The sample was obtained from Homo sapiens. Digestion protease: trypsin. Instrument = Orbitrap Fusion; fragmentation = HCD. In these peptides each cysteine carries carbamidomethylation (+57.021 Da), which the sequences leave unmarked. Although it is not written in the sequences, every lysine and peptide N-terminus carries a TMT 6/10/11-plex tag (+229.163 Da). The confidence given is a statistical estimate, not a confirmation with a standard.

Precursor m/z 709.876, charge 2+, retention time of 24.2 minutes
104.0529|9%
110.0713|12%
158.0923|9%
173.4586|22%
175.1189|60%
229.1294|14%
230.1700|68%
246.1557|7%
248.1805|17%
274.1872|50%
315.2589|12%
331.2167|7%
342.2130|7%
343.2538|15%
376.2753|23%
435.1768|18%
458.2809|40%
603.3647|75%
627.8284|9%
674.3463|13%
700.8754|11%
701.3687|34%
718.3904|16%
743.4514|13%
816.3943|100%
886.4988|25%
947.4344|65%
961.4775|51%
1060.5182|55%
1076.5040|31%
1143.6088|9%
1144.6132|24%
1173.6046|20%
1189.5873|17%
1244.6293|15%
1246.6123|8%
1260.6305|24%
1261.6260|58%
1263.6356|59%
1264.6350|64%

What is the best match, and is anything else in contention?
LDNEDMIIAR (secure, 99%)

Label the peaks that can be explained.
104.0529 imm(M); 158.0923 y1-NH3+; 175.1189 y1+; 229.1294 y2-NH3+; 230.1700 tag ion; 246.1557 y2+; 315.2589 a1+; 342.2130 y3-NH3+; 343.2538 b1+; 458.2809 b2+; 603.3647 y5+; 700.8754 parent-H2O++; 701.3687 b4+; 718.3904 y6+; 816.3943 b5+; 947.4344 b6+; 961.4775 y8+; 1060.5182 b7+; 1076.5040 y9+; 1173.6046 b8+; 1244.6293 b9+